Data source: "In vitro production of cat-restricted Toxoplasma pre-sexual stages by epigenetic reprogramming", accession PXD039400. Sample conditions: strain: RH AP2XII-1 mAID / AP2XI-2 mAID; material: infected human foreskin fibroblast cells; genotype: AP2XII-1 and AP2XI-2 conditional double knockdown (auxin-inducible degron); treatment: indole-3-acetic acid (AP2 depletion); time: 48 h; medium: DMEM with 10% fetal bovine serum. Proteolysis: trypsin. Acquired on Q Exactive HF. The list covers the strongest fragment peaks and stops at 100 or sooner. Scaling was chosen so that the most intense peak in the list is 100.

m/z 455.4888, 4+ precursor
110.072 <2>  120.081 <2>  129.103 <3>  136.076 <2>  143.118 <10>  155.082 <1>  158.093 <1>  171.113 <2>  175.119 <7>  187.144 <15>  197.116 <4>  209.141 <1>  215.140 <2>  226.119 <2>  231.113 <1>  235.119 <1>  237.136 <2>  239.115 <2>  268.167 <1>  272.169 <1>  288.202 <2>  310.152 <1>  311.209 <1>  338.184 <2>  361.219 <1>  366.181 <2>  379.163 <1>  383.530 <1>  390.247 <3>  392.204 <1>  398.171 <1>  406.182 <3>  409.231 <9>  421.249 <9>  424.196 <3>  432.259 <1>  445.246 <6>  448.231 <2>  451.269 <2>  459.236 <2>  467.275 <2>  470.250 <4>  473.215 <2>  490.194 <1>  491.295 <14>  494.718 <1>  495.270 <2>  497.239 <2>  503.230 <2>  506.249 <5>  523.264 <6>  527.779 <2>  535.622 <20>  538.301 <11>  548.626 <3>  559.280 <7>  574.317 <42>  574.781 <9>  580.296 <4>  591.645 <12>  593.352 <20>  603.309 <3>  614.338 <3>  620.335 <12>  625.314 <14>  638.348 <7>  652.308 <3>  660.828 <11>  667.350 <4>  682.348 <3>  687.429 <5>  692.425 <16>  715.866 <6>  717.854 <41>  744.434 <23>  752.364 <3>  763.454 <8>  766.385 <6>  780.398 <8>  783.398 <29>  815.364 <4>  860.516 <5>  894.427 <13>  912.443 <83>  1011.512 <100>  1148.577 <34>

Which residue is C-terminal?
Arginine, R.

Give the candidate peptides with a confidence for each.
  GITINATHVEYETSKR, 0.99

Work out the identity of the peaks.
110.07: imm H; 136.08: imm Y; 143.12: a2; 158.09: y1-NH3; 171.11: b2; 175.12: y1; 187.14: int(IT-CO); 209.14: int(HV-CO); 215.14: int(IT); 237.14: int(HV); 239.12: int(TH); 310.15: int(ATH); 338.18: int(THV); 366.18: int(HVE); 383.53: y9+++; 390.25: y3; 392.20: y6++; 424.20: int(NATH); 445.25: b9-H2O++; 491.30: y4; 603.31: y5-NH3; 620.34: y5; 625.31: y10++; 660.83: y11++; 717.85: y12++; 783.40: y6; 894.43: y7-H2O; 912.44: y7; 1011.51: y8; 1148.58: y9